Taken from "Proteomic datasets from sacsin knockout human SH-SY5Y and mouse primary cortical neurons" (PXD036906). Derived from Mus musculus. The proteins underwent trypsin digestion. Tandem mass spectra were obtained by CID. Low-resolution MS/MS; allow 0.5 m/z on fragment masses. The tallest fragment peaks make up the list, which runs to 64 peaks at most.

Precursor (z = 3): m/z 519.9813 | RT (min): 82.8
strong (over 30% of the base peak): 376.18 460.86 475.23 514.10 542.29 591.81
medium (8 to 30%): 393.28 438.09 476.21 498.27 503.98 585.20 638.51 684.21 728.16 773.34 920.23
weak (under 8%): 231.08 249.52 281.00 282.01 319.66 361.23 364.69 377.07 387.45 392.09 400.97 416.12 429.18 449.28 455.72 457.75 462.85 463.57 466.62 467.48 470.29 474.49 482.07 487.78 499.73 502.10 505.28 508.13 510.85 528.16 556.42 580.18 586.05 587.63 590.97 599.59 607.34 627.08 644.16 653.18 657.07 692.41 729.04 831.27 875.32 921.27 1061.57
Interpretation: [TMT6plex]-STLLEFYVK[TMT6plex], probability 99%
Formula: C69[13C]8H122N12[15N]2O19
Theoretical neutral mass: 1556.9220 Da
Intensity explained: 55%
Cleavages seen: 5 of 8
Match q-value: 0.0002
Neutral mass: 1556.922 Da
Ions assigned: 376.18 y1; 475.23 y2; 638.51 y3; 319.66 y3++; 393.28 y4++; 457.75 y5++; 773.34 b5; 460.86 b6++; 542.29 b7++; 591.81 b8++; 377.07 y1 iso1; 476.21 y2 iso1